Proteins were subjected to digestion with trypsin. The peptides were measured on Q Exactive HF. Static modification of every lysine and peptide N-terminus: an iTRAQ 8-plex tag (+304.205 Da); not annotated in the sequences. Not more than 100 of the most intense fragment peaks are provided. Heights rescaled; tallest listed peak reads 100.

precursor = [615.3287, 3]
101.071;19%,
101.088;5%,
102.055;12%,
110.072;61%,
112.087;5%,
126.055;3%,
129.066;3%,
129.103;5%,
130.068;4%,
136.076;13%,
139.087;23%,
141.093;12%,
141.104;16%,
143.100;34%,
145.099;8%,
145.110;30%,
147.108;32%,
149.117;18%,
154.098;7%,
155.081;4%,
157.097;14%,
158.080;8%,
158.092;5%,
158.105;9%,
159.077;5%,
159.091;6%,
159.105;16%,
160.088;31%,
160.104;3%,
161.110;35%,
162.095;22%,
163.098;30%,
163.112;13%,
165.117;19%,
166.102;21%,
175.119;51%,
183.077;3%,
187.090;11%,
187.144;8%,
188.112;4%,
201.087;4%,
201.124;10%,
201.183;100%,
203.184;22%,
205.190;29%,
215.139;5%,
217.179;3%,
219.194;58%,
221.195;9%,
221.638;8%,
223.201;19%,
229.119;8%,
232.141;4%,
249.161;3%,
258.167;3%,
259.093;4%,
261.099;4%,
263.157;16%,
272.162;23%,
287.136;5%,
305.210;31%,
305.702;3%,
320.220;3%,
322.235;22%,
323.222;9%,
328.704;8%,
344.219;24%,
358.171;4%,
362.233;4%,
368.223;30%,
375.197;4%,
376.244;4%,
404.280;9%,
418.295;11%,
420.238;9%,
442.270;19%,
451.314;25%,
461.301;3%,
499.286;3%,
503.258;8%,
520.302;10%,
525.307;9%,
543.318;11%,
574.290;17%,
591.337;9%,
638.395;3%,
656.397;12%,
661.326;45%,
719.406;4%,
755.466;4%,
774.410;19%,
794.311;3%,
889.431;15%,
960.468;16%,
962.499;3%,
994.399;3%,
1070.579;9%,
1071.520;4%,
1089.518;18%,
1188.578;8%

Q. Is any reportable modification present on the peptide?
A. Nope.

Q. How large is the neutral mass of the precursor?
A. The calculation (m/z − 1.00728) × 3 returns 1842.964 Da.

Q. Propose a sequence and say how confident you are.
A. HTLVEADISAQAER
P(correct): 0.99

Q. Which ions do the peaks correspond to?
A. 175.119 -> y1 +R, 375.197 -> y3 +AE, 503.258 -> y4 +Q, 574.290 -> y5 +A, 661.326 -> y6 +S, 774.410 -> y7 +I, 889.431 -> y8 +D, 960.468 -> y9 +A, 1089.518 -> y10 +E, 1188.578 -> y11 +V, 442.270 -> b1 +H, 221.638 -> b1++, 543.318 -> b2 +T, 272.162 -> b2++, 656.397 -> b3 +L, 328.704 -> b3++, 755.466 -> b4 +V, 1070.579 -> b7 +EAD, 158.092 -> y1-NH3, 287.136 -> y2-NH3, 358.171 -> y3-NH3, 1071.520 -> y10-H2O, 525.307 -> b2-H2O, 263.157 -> b2-H2O++, 638.395 -> b3-H2O, 101.071 -> immonium Q, 102.055 -> immonium E, 110.072 -> immonium H, 112.087 -> immonium R-NH3, 305.210 -> cleaved tag

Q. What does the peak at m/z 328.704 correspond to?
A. m/z 328.704 is identified as b3++, representing the first 3 residues (HTL), charge 2+.

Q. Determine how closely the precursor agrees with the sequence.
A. The theoretical value, m/z 615.3320, yields a relative error of -5.4 ppm.

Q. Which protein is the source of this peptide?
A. Spectrin beta chain (A0A3Q1ELG8), residues 573 to 586; it is shared, with other genes numbering 1.